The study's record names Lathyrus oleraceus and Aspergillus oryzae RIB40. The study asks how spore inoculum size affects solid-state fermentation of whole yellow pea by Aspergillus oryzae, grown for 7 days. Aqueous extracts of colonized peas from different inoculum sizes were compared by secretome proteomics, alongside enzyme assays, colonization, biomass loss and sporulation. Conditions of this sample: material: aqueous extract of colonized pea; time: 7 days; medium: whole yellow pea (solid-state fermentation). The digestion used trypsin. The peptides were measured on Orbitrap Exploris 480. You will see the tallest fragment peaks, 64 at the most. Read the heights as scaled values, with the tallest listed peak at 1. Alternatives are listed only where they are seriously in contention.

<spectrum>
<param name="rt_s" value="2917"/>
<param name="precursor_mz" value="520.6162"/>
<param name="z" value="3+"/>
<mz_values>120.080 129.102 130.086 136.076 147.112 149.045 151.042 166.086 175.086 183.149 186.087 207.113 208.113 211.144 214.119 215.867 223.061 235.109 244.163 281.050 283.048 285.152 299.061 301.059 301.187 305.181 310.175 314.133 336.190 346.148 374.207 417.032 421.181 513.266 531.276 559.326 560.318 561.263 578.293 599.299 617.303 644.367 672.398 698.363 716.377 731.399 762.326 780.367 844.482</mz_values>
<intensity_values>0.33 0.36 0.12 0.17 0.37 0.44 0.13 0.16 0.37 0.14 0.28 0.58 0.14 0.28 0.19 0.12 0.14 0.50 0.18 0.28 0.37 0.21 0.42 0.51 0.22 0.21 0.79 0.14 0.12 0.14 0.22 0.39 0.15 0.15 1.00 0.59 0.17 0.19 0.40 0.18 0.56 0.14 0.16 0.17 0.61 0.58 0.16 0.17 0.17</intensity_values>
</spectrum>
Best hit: HPEGPVVISIPESAK (prob. 99%)
Mass error: -5.6 ppm
Cleavages seen: 8 of 14
Source protein: DNA, SC111 (AO090701000238, Q2U8Z1)
Observed mass: 1558.827 Da
Specificity: one end was not made by the enzyme
Order not fixed by the main ion series: H1-G4, P5-V6, P11-E12, S13-A14
Peak labels:
- 129.10: y1-18
- 130.09: y1-17
- 147.11: y1
- 305.18: y3
- 314.13: int(PES)
- 346.15: b3-18
- 421.18: b4
- 513.27: y5-18
- 531.28: y5
- 599.30: b6-18
- 617.30: b6
- 644.37: y6
- 698.36: b7-18
- 716.38: b7
- 731.40: y7
- 844.48: y8